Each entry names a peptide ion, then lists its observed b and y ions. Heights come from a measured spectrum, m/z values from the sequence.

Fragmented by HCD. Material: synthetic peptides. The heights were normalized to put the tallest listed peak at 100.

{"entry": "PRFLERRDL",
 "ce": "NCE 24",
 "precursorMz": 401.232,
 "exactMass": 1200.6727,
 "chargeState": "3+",
 "mz_values": [132.1019, 254.1611, 280.1692, 322.1818, 344.6905, 400.2323, 401.2296, 401.2325, 403.2299, 474.7667, 478.2829, 514.3137, 643.3562],
 "intensity_values": [1, 1, 1, 1, 1, 1, 100, 100, 1, 1, 1, 1, 1],
 "ion": ["y1", "b2", "y4^2", "b5^2", "y5^2", "b6^2", "b3", "y6^2", "y3", "y7^2", "b7^2", "b4", "b5"]}

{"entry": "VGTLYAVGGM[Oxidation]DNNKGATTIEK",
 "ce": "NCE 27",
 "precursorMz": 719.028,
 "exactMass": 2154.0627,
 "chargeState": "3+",
 "mz_values": [147.1128, 157.0972, 258.1448, 276.1554, 371.2289, 534.2922, 605.3293, 697.8326, 718.8456, 726.3434, 775.8776, 811.3961, 892.9278, 949.4698, 1028.5044],
 "intensity_values": [5, 4, 25, 6, 6, 3, 7, 15, 77, 83, 65, 91, 100, 20, 17],
 "ion": ["y1", "b2", "b3", "y2", "b4", "b5", "b6", "y13^2", "b14^2", "y14^2", "y15^2", "y16^2", "y17^2", "y18^2", "y20^2"]}

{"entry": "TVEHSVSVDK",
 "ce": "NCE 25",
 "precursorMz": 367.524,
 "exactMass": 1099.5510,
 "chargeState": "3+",
 "mz_values": [147.1128, 201.1234, 262.1397, 277.6321, 361.2082, 386.2034, 448.2402, 450.7247, 467.2249, 500.2589, 547.3086, 634.3406, 771.3995],
 "intensity_values": [47, 50, 52, 13, 18, 86, 68, 90, 14, 100, 18, 91, 20],
 "ion": ["y1", "b2", "y2", "b5^2", "y3", "y7^2", "y4", "y8^2", "b4", "y9^2", "y5", "y6", "y7"]}

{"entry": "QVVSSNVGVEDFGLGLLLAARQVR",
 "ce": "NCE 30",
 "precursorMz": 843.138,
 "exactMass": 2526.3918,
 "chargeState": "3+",
 "mz_values": [175.1190, 228.1343, 327.2027, 414.2347, 615.3097, 633.9039, 707.4380, 714.3781, 764.9515, 829.4728, 879.0071, 907.5178, 957.0520, 1014.0734, 1057.5895, 1101.1055],
 "intensity_values": [8, 46, 19, 4, 4, 4, 35, 5, 8, 25, 11, 100, 21, 14, 14, 41],
 "ion": ["y1", "b2", "b3", "b4", "b6", "y12^2", "y13^2", "b7", "y14^2", "y15^2", "y16^2", "y17^2", "y18^2", "y19^2", "y20^2", "y21^2"]}

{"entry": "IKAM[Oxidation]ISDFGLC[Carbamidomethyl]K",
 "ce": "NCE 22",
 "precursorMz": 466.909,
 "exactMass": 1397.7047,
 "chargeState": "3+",
 "mz_values": [147.1128, 210.6174, 230.6330, 239.1281, 242.1863, 287.1751, 307.1435, 312.6623, 330.6911, 370.1758, 388.2046, 413.6918, 420.2275, 460.2588, 461.7388, 470.2339, 477.2490, 490.2495, 573.3429, 579.2701, 624.3174, 643.3176, 660.3749, 739.3444, 775.4019, 826.3763, 922.4703, 939.4604, 979.4918],
 "intensity_values": [5, 1, 1, 5, 7, 10, 14, 33, 32, 5, 32, 7, 15, 18, 6, 4, 100, 4, 15, 8, 46, 28, 8, 64, 54, 21, 1, 3, 4],
 "ion": ["y1", "y3^2", "b4^2", "y4^2", "b2", "b5^2", "y2", "y5^2", "b6^2", "y6^2", "b7^2", "y7^2", "y3", "b4", "b8^2", "y8^2", "y4", "b9^2", "b5", "y10^2", "y5", "y11^2", "b6", "y6", "b7", "y7", "b8", "y8", "b9"]}